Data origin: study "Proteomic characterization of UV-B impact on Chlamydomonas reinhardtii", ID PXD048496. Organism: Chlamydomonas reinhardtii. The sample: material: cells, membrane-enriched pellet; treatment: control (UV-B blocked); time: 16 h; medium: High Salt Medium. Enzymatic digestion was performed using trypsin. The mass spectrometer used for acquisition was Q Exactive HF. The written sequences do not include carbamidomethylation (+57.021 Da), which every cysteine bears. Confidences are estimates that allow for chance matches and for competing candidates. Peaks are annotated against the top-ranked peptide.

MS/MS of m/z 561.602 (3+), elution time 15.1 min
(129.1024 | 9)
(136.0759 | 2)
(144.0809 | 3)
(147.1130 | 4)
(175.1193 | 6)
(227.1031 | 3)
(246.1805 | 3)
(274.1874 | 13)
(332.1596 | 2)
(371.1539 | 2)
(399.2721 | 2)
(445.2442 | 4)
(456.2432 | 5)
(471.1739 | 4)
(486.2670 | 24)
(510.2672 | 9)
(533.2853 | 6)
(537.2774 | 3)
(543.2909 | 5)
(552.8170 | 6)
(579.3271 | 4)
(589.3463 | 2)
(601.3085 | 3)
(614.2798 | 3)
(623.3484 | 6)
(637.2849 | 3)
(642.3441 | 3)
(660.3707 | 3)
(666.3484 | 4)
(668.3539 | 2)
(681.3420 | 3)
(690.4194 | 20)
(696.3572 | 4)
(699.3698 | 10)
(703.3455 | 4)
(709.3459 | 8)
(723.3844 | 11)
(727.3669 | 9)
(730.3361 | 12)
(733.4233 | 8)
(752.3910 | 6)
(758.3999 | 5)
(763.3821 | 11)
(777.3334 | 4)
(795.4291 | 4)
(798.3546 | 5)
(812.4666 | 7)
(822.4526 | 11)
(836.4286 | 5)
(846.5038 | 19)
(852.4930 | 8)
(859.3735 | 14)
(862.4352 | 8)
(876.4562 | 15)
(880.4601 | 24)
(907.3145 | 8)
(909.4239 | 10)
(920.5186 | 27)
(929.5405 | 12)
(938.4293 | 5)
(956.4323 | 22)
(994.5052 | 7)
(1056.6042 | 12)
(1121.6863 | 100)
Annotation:
175.12,y1
274.19,y2
486.27,y4
730.34,y6
859.37,y7
956.43,y8
614.28,b6
727.37,b7
938.43,y8-H2O
227.10,b2-NH3
709.35,b7-H2O
699.37,a7
371.15,PTDG internal
471.17,PEED internal
Peptide: DKPTDGLPEEDPDVR (99%)
Mods: none | Calculated mass: 1681.7795 Da | Share of listed intensity explained: 23% | Bond coverage: 7 of 14 | Protein match: histone deacetylase (CHLRE_09g387393v5, A0A2K3DDU4) | Protein positions: 394-408 | Precursor neutral mass: 1681.784 Da